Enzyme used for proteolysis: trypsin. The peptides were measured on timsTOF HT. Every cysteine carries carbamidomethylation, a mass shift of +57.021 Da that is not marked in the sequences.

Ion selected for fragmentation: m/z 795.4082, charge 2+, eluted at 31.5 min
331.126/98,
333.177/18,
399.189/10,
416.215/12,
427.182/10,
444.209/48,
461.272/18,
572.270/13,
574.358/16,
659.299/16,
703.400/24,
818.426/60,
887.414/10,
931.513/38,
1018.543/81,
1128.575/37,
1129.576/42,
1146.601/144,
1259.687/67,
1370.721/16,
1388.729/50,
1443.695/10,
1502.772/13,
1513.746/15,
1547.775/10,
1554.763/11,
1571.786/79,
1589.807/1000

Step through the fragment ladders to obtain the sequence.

Given a precursor m/z of 795.4082 and a charge of 2+, the neutral mass equals 1588.802 Da.

y series, C-terminal end first, starting from the mass of water plus a proton (19.018):
y 333.177: +314.159 = maybe K + W; order not shown
y 461.272: +128.095 = K
y 574.358: +113.086 = L/I
y 703.400: +129.042 = E
y 818.426: +115.026 = D
y 931.513: +113.087 = L/I
y 1018.543: +87.030 = S
y 1146.601: +128.058 = Q
y 1259.687: +113.086 = L/I
y 1388.729: +129.042 = E
y 1502.772: +114.043 = N
Subtract the last y ion from the whole peptide (MH+): 87.04 = S

Reading the b ions from the N-terminus, with a proton (1.007) as the start:
b 331.126: +330.119 = an open gap
b 444.209: +113.083 = L/I
b 572.270: +128.061 = Q
b 659.299: +87.029 = S
b 887.414: +228.115 = maybe D + L/I, or E + V; order not shown
b 1443.695: +556.281 = an open gap
Interval from the last b ion to the full peptide (MH+ less H2O): 128.10 = K

Joining the ladders at b 1443.695 and y 333.177: 186.06 = maybe A + D, or E + G; order not shown

These singly charged ions give only part of the sequence: SNELQSLDELK[186.06 Da]K. L stands for leucine or isoleucine, which have the same mass.

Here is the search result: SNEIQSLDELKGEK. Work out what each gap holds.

GE weighs 186.064, for the gap of 186.06.
Total: 1588.794 Da calculated, 1588.802 Da from the precursor.

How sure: 0.99
Annotation:
  1589.807 parent
  1146.601 y10
  331.126 b3
  1018.543 y9
  1259.687 y11
  818.426 y7
  1388.729 y12
  444.209 b4
  1129.576 y10-NH3
  931.513 y8
  703.400 y6
  333.177 y3
  461.272 y4
  659.299 b6
  1370.721 y12-H2O
  574.358 y5
  1502.772 y13
  572.270 b5
  416.215 a4
  887.414 b8
  1443.695 b13
  427.182 b4-NH3